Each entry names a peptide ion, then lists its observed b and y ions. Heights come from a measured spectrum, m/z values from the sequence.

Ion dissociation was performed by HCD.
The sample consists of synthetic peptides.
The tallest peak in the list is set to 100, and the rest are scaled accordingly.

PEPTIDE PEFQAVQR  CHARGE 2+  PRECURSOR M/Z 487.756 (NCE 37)
175.119; I=29 = y1 | 227.103; I=63 = b2 | 303.178; I=10 = y2 | 374.171; I=8 = b3 | 402.246; I=14 = y3
473.283; I=43 = y4 | 502.230; I=3 = b4 | 601.342; I=28 = y5 | 748.410; I=100 = y6 | 877.453; I=58 = y7

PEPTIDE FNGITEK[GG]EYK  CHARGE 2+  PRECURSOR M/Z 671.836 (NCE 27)
147.113; I=14 = y1 | 262.119; I=23 = b2 | 310.176; I=12 = y2 | 319.140; I=30 = b3 | 456.227; I=4 = y6++
541.280; I=7 = y8++ | 598.301; I=11 = y9++ | 662.314; I=16 = b6 | 681.357; I=17 = y4 | 810.399; I=17 = y5
911.447; I=100 = y6 | 1024.531; I=10 = y7 | 1081.552; I=65 = y8 | 1195.595; I=8 = y9 | 1196.558; I=5 = b9

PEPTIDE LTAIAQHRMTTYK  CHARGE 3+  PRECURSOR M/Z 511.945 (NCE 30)
147.113; I=10 = y1 | 215.139; I=15 = b2 | 286.176; I=4 = b3 | 310.176; I=6 = y2 | 400.210; I=1 = y6++
411.224; I=2 = y3 | 468.740; I=3 = y7++ | 512.271; I=27 = y4 | 532.769; I=6 = y8++ | 568.287; I=33 = y9++
624.830; I=31 = y10++ | 643.312; I=2 = y5 | 660.348; I=100 = y11++ | 710.872; I=69 = y12++ | 799.413; I=3 = y6
936.472; I=7 = y7 | 1064.531; I=2 = y8 | 1135.568; I=5 = y9

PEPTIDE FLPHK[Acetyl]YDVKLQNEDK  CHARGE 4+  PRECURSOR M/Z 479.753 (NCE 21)
261.160; I=8 = b2 | 487.269; I=9 = y8++ | 520.267; I=2 = y12+++ | 544.783; I=1 = y9++ | 552.618; I=100 = y13+++
590.312; I=3 = y14+++ | 626.314; I=1 = y10++ | 711.367; I=2 = y11++ | 746.368; I=1 = y6

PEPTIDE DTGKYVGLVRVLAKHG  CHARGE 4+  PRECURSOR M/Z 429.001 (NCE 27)
213.098; I=32 = y2 | 217.082; I=14 = b2 | 331.550; I=3 = y9+++ | 341.193; I=2 = y3 | 350.557; I=7 = y10+++
390.746; I=2 = y7++ | 402.198; I=6 = b4 | 412.230; I=4 = y4 | 440.280; I=24 = y8++ | 480.633; I=3 = y13+++
496.822; I=15 = y9++ | 499.640; I=55 = y14+++ | 525.333; I=100 = y10++ | 533.323; I=15 = y15+++ | 565.262; I=17 = b5
574.867; I=15 = y11++ | 594.840; I=1 = b11++ | 656.398; I=30 = y12++ | 664.330; I=1 = b6 | 721.352; I=3 = b7

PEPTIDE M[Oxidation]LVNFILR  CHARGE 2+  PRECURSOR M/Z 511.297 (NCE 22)
175.119; I=9 = y1 | 261.127; I=52 = b2 | 288.203; I=20 = y2 | 360.195; I=53 = b3 | 381.237; I=2 = y6++
401.287; I=16 = y3 | 474.238; I=9 = b4 | 548.355; I=18 = y4 | 621.307; I=7 = b5 | 662.398; I=88 = y5
734.391; I=6 = b6 | 761.467; I=100 = y6 | 874.551; I=10 = y7

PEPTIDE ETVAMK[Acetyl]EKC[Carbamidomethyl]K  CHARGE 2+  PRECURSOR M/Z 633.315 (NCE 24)
147.113; I=14 = y1 | 231.098; I=23 = b2 | 307.143; I=40 = y2 | 330.166; I=16 = b3 | 401.203; I=22 = b4
433.217; I=7 = y6++ | 435.238; I=23 = y3 | 468.736; I=39 = y7++ | 518.270; I=85 = y8++ | 564.281; I=27 = y4
568.794; I=36 = y9++ | 702.349; I=5 = b6 | 734.387; I=52 = y5 | 865.427; I=70 = y6 | 936.464; I=100 = y7
959.487; I=5 = b8 | 1035.533; I=35 = y8 | 1119.517; I=12 = b9

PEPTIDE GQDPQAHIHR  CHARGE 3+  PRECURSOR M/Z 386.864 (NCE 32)
175.119; I=55 = y1 | 186.087; I=37 = b2 | 213.135; I=2 = y3++ | 281.664; I=16 = y4++ | 301.114; I=5 = b3
312.178; I=48 = y2 | 317.183; I=11 = y5++ | 381.212; I=9 = y6++ | 425.262; I=45 = y3 | 429.738; I=100 = y7++
487.252; I=11 = y8++ | 492.736; I=1 = b9++ | 562.321; I=57 = y4 | 633.358; I=84 = y5 | 761.417; I=30 = y6

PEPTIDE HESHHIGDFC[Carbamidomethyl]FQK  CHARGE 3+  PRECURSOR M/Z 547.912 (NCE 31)
147.113; I=19 = y1 | 267.109; I=24 = b2 | 275.171; I=3 = y2 | 314.633; I=96 = b5++ | 354.141; I=8 = b3
371.175; I=26 = b6++ | 399.686; I=9 = b7++ | 422.240; I=9 = y3 | 457.199; I=29 = b8++ | 491.200; I=63 = b4
507.739; I=3 = y8++ | 530.733; I=19 = b9++ | 576.269; I=28 = y9++ | 582.270; I=8 = y4 | 610.749; I=43 = b10++
628.259; I=34 = b5 | 644.798; I=5 = y10++ | 684.283; I=11 = b11++ | 688.314; I=10 = y11++ | 729.339; I=21 = y5
741.343; I=6 = b6 | 748.312; I=9 = b12++ | 752.836; I=22 = y12++ | 844.366; I=8 = y6 | 901.387; I=100 = y7
913.391; I=3 = b8 | 1014.471; I=37 = y8 | 1151.530; I=5 = y9

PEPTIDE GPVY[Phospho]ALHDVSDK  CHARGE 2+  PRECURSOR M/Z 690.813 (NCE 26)
147.113; I=47 = y1 | 155.081; I=56 = b2 | 254.150; I=38 = b3 | 262.140; I=28 = y2 | 349.172; I=78 = y3
448.240; I=61 = y4 | 497.180; I=49 = b4 | 560.247; I=4 = b10++ | 563.267; I=62 = y5 | 564.242; I=61 = y9++
568.217; I=42 = b5 | 613.776; I=28 = y10++ | 617.761; I=21 = b11++ | 662.303; I=63 = y11++ | 681.301; I=79 = b6
700.326; I=100 = y6 | 813.410; I=62 = y7 | 818.360; I=51 = b7 | 884.447; I=68 = y8 | 933.387; I=67 = b8
1032.455; I=69 = b9 | 1119.487; I=17 = b10 | 1127.477; I=75 = y9 | 1226.545; I=32 = y10 | 1234.514; I=51 = b11

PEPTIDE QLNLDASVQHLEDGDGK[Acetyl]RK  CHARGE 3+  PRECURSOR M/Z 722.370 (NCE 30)
147.113; I=11 = y1 | 242.150; I=17 = b2 | 265.674; I=2 = y4++ | 351.698; I=3 = y6++ | 356.193; I=6 = b3
530.341; I=16 = y4 | 598.805; I=15 = y10++ | 662.834; I=10 = y11++ | 702.389; I=22 = y6 | 712.368; I=14 = y12++
755.884; I=39 = y13++ | 791.403; I=61 = y14++ | 817.416; I=12 = y7 | 848.916; I=100 = y15++ | 905.458; I=34 = y16++
946.459; I=20 = y8 | 962.480; I=80 = y17++ | 1019.022; I=11 = y18++ | 1059.543; I=19 = y9 | 1196.602; I=11 = y10
1324.660; I=5 = y11

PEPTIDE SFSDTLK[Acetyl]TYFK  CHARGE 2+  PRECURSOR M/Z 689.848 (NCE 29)
147.113; I=19 = y1 | 235.108; I=42 = b2 | 294.181; I=13 = y2 | 322.140; I=9 = b3 | 437.167; I=2 = b4
457.245; I=11 = y3 | 471.768; I=3 = y7++ | 538.214; I=6 = b5 | 558.292; I=25 = y4 | 728.398; I=39 = y5
841.482; I=27 = y6 | 942.529; I=25 = y7 | 1057.556; I=27 = y8 | 1144.589; I=100 = y9

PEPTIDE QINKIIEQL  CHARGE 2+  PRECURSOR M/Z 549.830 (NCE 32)
132.102; I=49 = y1 | 242.150; I=100 = b2 | 260.160; I=42 = y2 | 389.203; I=8 = y3 | 420.253; I=13 = b7++
484.288; I=28 = b4 | 502.287; I=5 = y4 | 597.372; I=27 = b5 | 710.456; I=17 = b6 | 743.466; I=7 = y6
839.499; I=31 = b7 | 857.509; I=37 = y7 | 967.557; I=6 = b8